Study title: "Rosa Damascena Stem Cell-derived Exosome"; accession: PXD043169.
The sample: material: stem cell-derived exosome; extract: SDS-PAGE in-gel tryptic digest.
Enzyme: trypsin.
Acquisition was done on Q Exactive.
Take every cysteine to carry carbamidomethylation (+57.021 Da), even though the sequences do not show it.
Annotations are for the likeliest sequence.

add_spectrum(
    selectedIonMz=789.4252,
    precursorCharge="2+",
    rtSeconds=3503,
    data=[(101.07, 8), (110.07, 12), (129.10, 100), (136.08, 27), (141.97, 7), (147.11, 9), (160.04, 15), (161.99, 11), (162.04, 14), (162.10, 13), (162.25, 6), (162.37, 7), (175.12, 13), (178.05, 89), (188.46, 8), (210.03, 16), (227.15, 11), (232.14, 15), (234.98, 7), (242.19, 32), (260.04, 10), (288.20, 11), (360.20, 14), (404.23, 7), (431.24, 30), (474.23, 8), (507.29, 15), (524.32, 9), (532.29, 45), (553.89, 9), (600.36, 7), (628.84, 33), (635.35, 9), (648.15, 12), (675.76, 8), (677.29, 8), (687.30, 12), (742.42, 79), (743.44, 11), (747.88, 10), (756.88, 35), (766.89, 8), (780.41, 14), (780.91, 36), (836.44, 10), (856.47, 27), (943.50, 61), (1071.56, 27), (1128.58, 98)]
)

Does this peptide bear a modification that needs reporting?
Yes, modified as follows: cyclisation to pyroglutamate on the N-terminus.

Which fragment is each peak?
m/z 175.12: y1 +R
m/z 232.14: y2 +G
m/z 360.20: y3 +Q
m/z 431.24: y4 +A
m/z 532.29: y5 +T
m/z 742.42: y7 +PI
m/z 856.47: y8 +N
m/z 943.50: y9 +S
m/z 1071.56: y10 +Q
m/z 1128.58: y11 +G
m/z 628.84: y12++ +K
m/z 507.29: b5
m/z 635.35: b6 +Q
m/z 836.44: b8 +SN
m/z 780.41: precursor-H2O++
m/z 780.91: precursor-NH3++
m/z 242.19: LK internal
m/z 524.32: PLKGQ internal
m/z 101.07: imm Q

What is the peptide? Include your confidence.
[-17.0265]-QPLKGQSNPITAQGR
Confidence: confident

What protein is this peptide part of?
Pectinesterase (RchiOBHm_Chr7g0237051, A0A2P6PH30, Rosa chinensis), residues 419 to 433.

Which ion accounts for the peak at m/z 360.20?
That's y3 at m/z 360.20, in other words the last 3 residues (QGR), charge 1+.